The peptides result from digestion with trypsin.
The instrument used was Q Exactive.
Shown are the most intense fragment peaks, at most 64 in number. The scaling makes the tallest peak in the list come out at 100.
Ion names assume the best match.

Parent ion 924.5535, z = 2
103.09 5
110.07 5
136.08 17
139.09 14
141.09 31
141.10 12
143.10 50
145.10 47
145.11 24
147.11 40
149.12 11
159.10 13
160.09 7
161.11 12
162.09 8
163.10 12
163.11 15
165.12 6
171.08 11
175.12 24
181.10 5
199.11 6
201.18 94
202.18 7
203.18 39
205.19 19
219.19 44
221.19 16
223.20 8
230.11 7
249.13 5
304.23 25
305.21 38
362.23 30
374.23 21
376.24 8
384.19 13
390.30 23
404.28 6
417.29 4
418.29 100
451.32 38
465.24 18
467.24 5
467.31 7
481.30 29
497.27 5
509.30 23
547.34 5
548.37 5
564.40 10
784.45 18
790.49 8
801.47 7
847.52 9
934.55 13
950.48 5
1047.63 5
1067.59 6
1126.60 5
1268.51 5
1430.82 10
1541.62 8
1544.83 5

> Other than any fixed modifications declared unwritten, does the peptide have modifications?
Yes, record an iTRAQ 8-plex tag on the N-terminus and an iTRAQ 8-plex tag on K12.

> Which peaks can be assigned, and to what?
y1 +K[iTRAQ8plex] = 451.32, y2 +I = 564.40, y4 +PE = 790.49, y5 +G = 847.52, y6 +S = 934.55, y7 +I = 1047.63, y11 = 1430.82, b1 +[iTRAQ8plex]-L = 418.29, b5 = 801.47, b5-NH3 = 784.45, a1 = 390.30, internal-PTGQI = 497.27, tag ion = 305.21

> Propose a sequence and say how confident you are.
[iTRAQ8plex]-LPTGQISGPEIK[iTRAQ8plex]
Match confidence: almost certain

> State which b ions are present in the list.
b1 and b5.

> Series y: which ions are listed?
y1, y2, y4, y5, y6, y7 and y11.